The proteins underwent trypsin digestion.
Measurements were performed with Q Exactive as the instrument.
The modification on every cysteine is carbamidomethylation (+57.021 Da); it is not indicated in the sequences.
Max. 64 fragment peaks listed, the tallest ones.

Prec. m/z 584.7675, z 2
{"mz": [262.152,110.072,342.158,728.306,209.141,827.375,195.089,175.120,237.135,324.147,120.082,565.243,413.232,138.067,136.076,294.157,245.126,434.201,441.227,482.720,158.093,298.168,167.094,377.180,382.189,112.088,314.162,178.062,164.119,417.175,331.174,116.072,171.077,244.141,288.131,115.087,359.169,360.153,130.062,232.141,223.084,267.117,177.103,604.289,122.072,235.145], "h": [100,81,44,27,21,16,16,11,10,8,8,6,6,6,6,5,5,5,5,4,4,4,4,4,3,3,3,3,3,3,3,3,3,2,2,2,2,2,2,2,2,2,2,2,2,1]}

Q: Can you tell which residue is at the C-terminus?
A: Arginine (R).

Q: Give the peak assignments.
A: y1 +R = 175.12; y2 +S = 262.15; y3 +N[+0.9840] = 377.18; y4 +G = 434.20; y5 +M = 565.24; y6 +Y = 728.31; y7 +V = 827.38; y8²⁺ +H = 482.72; b3 +FGH = 342.16; b4 +V = 441.23; b5 +Y = 604.29; y1-NH3 = 158.09; y2-H2O = 244.14; y2-NH3 = 245.13; y3-H2O = 359.17; y3-NH3 = 360.15; y4-NH3 = 417.18; b3-H2O = 324.15; a2 = 177.10; a3 = 314.16; a4 = 413.23; internal GH-CO = 167.09; internal GH = 195.09; internal HV-CO = 209.14; internal HV = 237.14; internal GHV = 294.16; imm(H) = 110.07; imm(R-NH3) = 112.09; imm(F) = 120.08; imm(Y) = 136.08

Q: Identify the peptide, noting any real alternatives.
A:
1) FGHVYMGN[+0.9840]SR (firm, 99%)

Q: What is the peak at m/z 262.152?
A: The ion y2 gives the peak at m/z 262.152; it corresponds to the last 2 residues (SR), charge 1+.